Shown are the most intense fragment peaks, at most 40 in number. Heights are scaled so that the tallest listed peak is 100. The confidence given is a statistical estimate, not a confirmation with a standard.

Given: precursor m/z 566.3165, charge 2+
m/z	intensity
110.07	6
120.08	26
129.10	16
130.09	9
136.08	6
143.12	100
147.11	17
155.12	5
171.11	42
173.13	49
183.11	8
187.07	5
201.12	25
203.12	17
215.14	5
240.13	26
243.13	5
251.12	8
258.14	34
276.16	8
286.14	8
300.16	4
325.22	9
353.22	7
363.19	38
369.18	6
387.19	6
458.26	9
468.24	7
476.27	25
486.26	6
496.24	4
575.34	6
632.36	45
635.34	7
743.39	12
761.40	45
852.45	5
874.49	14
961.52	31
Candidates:
  GLSLEGVLSEK	0.99
Elemental formula: C49H86N12O18
Monoisotopic mass: 1130.6183 Da
Mass error: +0.1 ppm
Matched intensity: 84%
Bond coverage: 9 of 10
Measured neutral mass: 1130.618 Da
Stretches of unproven order: G1-L2
Peak assignments: 147.11 = y1, 276.16 = y2, 363.19 = y3, 476.27 = y4, 575.34 = y5, 632.36 = y6, 761.40 = y7, 874.49 = y8, 961.52 = y9, 171.11 = b2, 258.14 = b3, 129.10 = y1-H2O, 130.09 = y1-NH3, 458.26 = y4-H2O, 743.39 = y7-H2O, 240.13 = b3-H2O, 353.22 = b4-H2O, 143.12 = a2, 173.13 = internal-LS-CO, 183.11 = internal-LS-H2O, 187.07 = internal-EG, 201.12 = internal-LS, 215.14 = internal-LE-CO, 243.13 = internal-LE, 286.14 = internal-EGV, 300.16 = internal-LEG, 387.19 = internal-SLEG

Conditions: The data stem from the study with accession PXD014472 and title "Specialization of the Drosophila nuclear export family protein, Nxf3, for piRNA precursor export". Taxonomy: Drosophila melanogaster. The study asks how piRNA precursors from dual-strand clusters in Drosophila ovaries are exported from the nucleus, and identifies Bootlegger and Nxf3 as required factors. Nxf3 was immunoprecipitated from wild-type ovaries and its co-purifying proteins were identified by mass spectrometry. Conditions of this sample: strain: w1118; material: ovary; genotype: wild type (control); time: 3-5 days old; treatment: Nxf3 immunoprecipitation; extract: anti-Nxf3 immunoprecipitate, on-bead trypsin digest. The enzyme used for digestion was trypsin. MS instrument: Q Exactive HF | fragmentation: HCD.